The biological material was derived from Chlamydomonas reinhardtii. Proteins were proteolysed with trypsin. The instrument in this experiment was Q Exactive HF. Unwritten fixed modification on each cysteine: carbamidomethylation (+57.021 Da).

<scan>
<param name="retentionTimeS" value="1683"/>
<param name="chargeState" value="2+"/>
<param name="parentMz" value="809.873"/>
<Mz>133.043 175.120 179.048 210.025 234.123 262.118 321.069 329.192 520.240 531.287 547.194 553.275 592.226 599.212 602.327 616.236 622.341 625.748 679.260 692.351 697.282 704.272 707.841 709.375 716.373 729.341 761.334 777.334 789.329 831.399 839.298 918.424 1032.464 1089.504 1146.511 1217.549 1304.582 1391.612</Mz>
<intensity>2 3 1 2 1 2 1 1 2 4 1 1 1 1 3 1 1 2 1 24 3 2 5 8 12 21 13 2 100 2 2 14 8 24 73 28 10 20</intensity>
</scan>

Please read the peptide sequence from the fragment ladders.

The neutral mass calculated from the precursor m/z 809.873 and charge 2+ is 1617.731 Da.

Here is the y series, read from the C-terminus and starting from water plus a proton (19.018):
y1 175.120: +156.102 = R
y(n) 531.287: +356.167 = an open gap
y(n) 602.327: +71.040 = A
y(n) 716.373: +114.046 = N
y(n) 831.399: +115.026 = D
y(n) 918.424: +87.025 = S
y(n) 1032.464: +114.040 = N
y(n) 1089.504: +57.040 = G
y(n) 1146.511: +57.007 = G
y(n) 1217.549: +71.038 = A
y(n) 1304.582: +87.033 = S
y(n) 1391.612: +87.030 = S
What remains between the final y ion and the whole peptide (MH+)? 227.13 = a gap that fits A + R, or L/I + N, or Q + V (order open)

Reading, N- to C-terminus: [227.13]SSAGGNSDNA[356.167]R (unresolved stretches are given as masses).

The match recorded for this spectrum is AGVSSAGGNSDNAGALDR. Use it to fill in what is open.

- AGV: calculated 227.127, observed 227.13
- GALD: calculated 356.170, observed 356.167
The whole peptide comes to 1617.734 Da, against 1617.731 measured.

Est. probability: 99%
Ion assignments:
y1: 175.120
y5: 531.287
y6: 602.327
y7: 716.373
y8: 831.399
y9: 918.424
y10: 1032.464
y11: 1089.504
y12: 1146.511
y13: 1217.549
y14: 1304.582
y15: 1391.612